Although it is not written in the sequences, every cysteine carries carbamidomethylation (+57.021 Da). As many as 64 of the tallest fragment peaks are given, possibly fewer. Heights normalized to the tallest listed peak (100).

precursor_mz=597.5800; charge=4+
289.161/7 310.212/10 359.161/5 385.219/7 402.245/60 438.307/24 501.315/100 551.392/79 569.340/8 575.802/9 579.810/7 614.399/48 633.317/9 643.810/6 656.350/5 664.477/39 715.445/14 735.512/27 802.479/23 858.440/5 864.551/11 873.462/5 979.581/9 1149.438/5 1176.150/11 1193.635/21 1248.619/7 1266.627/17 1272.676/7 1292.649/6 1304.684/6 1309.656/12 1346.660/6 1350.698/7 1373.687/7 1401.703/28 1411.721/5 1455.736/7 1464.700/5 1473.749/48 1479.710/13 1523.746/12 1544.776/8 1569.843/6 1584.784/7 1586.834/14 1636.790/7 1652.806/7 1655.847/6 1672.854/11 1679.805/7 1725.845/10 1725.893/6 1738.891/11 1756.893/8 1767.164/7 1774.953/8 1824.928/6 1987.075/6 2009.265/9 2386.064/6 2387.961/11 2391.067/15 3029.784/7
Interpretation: KPLVIIAEDVDGEALSTLVLNR with a sodium ion in place of a proton (+21.982 Da) (unlocalised) (0.90)
Source protein: 60 kDa heat shock protein, mitochondrial (HSPD1, P10809); Residues: 269-290; Organism: Homo sapiens; Observed mass: 2386.291 Da
Assigned peaks:
289.161/7[y2] 310.212/10[PLV internal] 359.161/5[n/a] 385.219/7[y3-NH3] 402.245/60[y3] 438.307/24[b4] 501.315/100[y4] 551.392/79[b5] 569.340/8[n/a] 575.802/9[n/a] 579.810/7[n/a] 614.399/48[y5] 633.317/9[n/a] 643.810/6[n/a] 656.350/5[n/a] 664.477/39[b6] 715.445/14[y6] 735.512/27[b7] 802.479/23[y7] 858.440/5[n/a] 864.551/11[b8] 873.462/5[n/a] 979.581/9[b9] 1149.438/5[n/a] 1176.150/11[n/a] 1193.635/21[n/a] 1248.619/7[n/a] 1266.627/17[n/a] 1272.676/7[n/a] 1292.649/6[y12-NH3] 1304.684/6[n/a] 1309.656/12[y12] 1346.660/6[n/a] 1350.698/7[n/a] 1373.687/7[n/a] 1401.703/28[b13] 1411.721/5[n/a] 1455.736/7[b14-NH3] 1464.700/5[n/a] 1473.749/48[n/a] 1479.710/13[n/a] 1523.746/12[y14] 1544.776/8[n/a] 1569.843/6[n/a] 1584.784/7[n/a] 1586.834/14[n/a] 1636.790/7[n/a] 1652.806/7[y15] 1655.847/6[b16-NH3] 1672.854/11[b16] 1679.805/7[n/a] 1725.845/10[n/a] 1725.893/6[n/a] 1738.891/11[n/a] 1756.893/8[b17-NH3] 1767.164/7[n/a] 1774.953/8[n/a] 1824.928/6[n/a] 1987.075/6[n/a] 2009.265/9[n/a] 2386.064/6[n/a] 2387.961/11[n/a] 2391.067/15[n/a] 3029.784/7[n/a]

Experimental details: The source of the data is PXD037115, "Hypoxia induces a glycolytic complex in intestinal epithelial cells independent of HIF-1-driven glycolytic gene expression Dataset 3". The material is from Homo sapiens. Sample conditions: strain: Caco-2; material: cells. The protease used was trypsin. Spectra were acquired on Q Exactive. Fragments with a clear isotope pattern were recalculated as singly charged ions.